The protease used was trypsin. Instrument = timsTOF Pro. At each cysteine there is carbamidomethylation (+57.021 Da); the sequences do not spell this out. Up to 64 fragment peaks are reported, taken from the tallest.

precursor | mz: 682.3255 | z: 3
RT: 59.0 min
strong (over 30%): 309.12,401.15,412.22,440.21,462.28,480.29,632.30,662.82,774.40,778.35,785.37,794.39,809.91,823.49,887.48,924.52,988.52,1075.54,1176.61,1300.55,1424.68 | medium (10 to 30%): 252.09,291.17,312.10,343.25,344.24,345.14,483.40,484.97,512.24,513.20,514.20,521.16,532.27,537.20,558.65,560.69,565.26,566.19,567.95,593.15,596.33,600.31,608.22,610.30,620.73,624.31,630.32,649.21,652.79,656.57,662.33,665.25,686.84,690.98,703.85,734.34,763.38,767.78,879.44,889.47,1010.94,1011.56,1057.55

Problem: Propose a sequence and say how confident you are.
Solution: {"EASGLYTM[Oxidation]TSTLFM[Oxidation]HPVK": "secure"}

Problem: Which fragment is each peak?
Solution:
| m/z | ion |
|---|---|
| 345.14 | b4 |
| 440.21 | b5-H2O |
| 480.29 | y4 |
| 513.20 | internal YTM[Oxidation]T |
| 610.30 | y5-NH3 |
| 662.33 | y11^2+ |
| 703.85 | y12-H2O^2+ |
| 774.40 | y6 |
| 785.37 | y13-H2O^2+ |
| 794.39 | y13^2+ |
| 823.49 | y7-CH4SO |
| 879.44 | y15^2+ |
| 887.48 | y7 |
| 924.52 | y8-CH4SO |
| 988.52 | y8 |
| 1011.56 | y9-CH4SO |
| 1057.55 | y9-H2O |
| 1075.54 | y9 |
| 1176.61 | y10 |
| 1424.68 | y12 |

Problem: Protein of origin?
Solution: Ig-like domain-containing protein (A0A8C1R8Q8, Cyprinus carpio), residues 203 to 220 (other genes whose proteins hold it: 6).